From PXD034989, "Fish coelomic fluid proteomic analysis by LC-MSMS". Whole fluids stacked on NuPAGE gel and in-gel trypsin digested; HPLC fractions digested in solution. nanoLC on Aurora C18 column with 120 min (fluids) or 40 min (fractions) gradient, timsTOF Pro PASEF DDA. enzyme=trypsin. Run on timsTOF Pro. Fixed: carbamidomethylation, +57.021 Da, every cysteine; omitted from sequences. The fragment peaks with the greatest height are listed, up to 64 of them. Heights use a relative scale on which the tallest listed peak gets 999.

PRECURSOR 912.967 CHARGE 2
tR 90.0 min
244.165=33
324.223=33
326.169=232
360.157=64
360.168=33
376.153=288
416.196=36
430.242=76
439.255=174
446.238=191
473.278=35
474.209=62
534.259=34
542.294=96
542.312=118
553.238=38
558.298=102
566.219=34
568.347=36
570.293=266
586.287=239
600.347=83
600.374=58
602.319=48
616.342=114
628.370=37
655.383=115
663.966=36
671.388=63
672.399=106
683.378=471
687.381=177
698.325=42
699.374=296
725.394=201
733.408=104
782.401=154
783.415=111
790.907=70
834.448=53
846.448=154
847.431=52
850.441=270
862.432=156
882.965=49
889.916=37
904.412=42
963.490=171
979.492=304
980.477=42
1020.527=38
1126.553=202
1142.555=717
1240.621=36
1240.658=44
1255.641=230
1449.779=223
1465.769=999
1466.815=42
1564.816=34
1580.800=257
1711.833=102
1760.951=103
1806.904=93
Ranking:
* LMDPLIYEYAGIW[Oxidation]PK - 0.65
* LM[Oxidation]DPLIYEYAGIWPK - 0.35
Observed mass: 1823.919 Da
Fragment matches for the first candidate: y2 +PK 244.165, y3 +W[Oxidation] 446.238, y5 +GI 616.342, y6 +A 687.381, y7 +Y 850.441, y8 +E 979.492, y9 +Y 1142.555, y10 +I 1255.641, y12 +PL 1465.769, y13 +D 1580.800, y13 2+ 790.907, y14 +M 1711.833, b3 +LMD 360.157, b5 +PL 570.293, b6 +I 683.378, b7 +Y 846.448, y4-NH3 542.294, y13-NH3 2+ 782.401, y14-H2O 2+ 847.431, a6 655.383, int(DPL) 326.169, int(DPLI) 439.255